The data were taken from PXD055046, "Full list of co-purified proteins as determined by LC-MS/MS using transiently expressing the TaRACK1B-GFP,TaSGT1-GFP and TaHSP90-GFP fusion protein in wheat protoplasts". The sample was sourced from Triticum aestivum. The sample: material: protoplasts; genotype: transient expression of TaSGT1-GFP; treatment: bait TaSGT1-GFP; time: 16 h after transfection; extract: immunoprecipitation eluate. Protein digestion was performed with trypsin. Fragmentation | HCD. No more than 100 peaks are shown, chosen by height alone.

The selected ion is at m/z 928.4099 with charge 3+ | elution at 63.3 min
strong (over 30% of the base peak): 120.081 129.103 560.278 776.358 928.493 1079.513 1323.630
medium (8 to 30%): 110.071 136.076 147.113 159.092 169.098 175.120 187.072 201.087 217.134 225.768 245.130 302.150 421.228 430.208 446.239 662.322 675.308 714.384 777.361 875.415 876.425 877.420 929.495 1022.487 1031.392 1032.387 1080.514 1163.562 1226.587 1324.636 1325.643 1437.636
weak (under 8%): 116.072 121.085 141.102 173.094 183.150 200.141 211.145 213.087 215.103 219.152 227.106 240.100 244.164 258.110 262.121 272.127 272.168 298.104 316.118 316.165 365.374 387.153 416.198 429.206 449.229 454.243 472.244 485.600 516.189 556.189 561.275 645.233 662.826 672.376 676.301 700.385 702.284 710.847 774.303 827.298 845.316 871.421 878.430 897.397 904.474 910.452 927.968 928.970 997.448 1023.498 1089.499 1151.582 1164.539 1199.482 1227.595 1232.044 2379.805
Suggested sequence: AEAGEEEEGEPAFNPFGFVTDNPSSR (confidence 99%)
Modifications: none
Formula: C120H171N31O46
Calculated mass: 2782.1994 Da
Mass error: +3.0 ppm
Cleavages seen: 15 of 25
Stretches of unproven order: A1-E2, G4-E8, G9-E10, P11-A12, F13-N14, P23-S25
Assignments: imm(F) 120.081 | imm(F) isotope 121.085 | int PA-CO 141.102 | int PA 169.098 | a2 173.094 | y1 175.120 | int GE 187.072 | b2 201.087 | int EAG-H2O 240.100 | y2-NH3 245.130 | int EAG 258.110 | int FN 262.121 | b3 272.127 | int GEE-H2O 298.104 | int PFG 302.150 | int GEE 316.118 | int PAF 316.165 | int EAGE 387.153 | y4-NH3 429.206 | int PAFN 430.208 | y4 446.239 | y5 560.278 | y12^2 662.322 | y12^2 isotope 662.826 | y6 675.308 | y7 776.358 | y7 isotope 777.361 | b8-H2O 827.298 | b8 845.316 | y8 875.415 | y8 isotope 876.425 | y9 1022.487 | y9 isotope 1023.498 | b10 1031.392 | b10 isotope 1032.387 | y10 1079.513 | y10 isotope 1080.514 | b12 1199.482 | y11 1226.587 | y11 isotope 1227.595 | y12 1323.630 | y12 isotope 1324.636 | y12 2nd isotope 1325.643